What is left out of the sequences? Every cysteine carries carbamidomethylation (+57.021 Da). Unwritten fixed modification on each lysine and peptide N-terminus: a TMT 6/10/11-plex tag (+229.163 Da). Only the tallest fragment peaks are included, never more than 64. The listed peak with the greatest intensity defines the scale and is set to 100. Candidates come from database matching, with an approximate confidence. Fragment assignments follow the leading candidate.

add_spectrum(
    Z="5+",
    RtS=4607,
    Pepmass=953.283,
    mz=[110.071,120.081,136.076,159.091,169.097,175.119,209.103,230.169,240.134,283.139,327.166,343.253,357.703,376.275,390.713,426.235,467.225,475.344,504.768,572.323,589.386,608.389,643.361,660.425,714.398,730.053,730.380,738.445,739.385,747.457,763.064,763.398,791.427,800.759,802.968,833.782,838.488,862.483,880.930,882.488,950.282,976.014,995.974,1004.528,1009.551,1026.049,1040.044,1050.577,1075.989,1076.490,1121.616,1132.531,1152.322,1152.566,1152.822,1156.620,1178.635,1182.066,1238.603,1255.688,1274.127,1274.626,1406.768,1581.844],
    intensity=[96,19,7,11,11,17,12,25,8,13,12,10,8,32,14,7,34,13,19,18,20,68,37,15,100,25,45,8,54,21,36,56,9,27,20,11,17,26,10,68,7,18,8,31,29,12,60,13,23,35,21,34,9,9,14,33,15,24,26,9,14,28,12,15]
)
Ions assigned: y1 (175.119) | y3 (467.225) | y9 2+ (730.380) | y11 2+ (880.930) | y13 2+ (995.974) | y14 2+ (1075.989) | y15 2+ (1132.531) | y16 2+ (1182.066) | y17 2+ (1238.603) | y18 2+ (1274.127) | b1 (343.253) | b7 2+ (608.389) | b9 2+ (738.445) | b10 2+ (802.968) | b11 2+ (838.488) | b13 2+ (976.014) | b14 2+ (1004.528) | b15 2+ (1040.044) | b16 3+ (739.385) | b17 3+ (763.064) | b18 3+ (800.759) | b19 3+ (833.782) | internal AH (209.103) | internal FKEL (747.457) | imm. H (110.071) | imm. F (120.081) | imm. Y (136.076) | imm. W (159.091) | whole tag (230.169) | b17 3+ isotope (763.398) | y14 2+ isotope (1076.490) | y18 2+ isotope (1274.626)
Peptide: LVTISKDPYEACDGAHALVICTEWDMFKELDYER
Match confidence: 99%
Close rivals: none
Intensity explained: 58%
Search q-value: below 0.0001
From protein: UDP-glucose 6-dehydrogenase (Ugdh, O70475)
Species: Mus musculus
Observed mass: 4761.379 Da

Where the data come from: The sample material stems from Mus musculus. The protein sample was treated with trypsin for digestion. Instrument: Orbitrap Exploris 240 (fragmentation by HCD).